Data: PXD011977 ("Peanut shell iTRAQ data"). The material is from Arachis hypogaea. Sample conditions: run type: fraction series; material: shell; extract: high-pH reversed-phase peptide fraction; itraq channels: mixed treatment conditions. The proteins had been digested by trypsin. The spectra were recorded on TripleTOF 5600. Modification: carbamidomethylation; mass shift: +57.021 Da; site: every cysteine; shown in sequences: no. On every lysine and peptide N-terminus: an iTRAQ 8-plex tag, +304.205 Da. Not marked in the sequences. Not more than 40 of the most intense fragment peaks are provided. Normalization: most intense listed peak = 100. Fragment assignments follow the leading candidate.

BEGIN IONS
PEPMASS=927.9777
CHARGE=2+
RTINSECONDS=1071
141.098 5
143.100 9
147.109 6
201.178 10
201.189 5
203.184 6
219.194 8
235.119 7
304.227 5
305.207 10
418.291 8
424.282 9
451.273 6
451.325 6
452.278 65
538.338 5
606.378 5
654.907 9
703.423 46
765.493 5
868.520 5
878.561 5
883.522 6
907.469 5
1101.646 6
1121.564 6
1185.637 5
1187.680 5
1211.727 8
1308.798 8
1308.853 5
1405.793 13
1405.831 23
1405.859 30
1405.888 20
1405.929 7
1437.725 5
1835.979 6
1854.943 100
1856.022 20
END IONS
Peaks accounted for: 907.469 [y8] | 1121.564 [y10 +DV] | 418.291 [b1 +L] | 1854.943 [p]
Call: LNSDDVEIQYGAAR
Confidence: weak, 60%
Precursor neutral mass: 1853.941 Da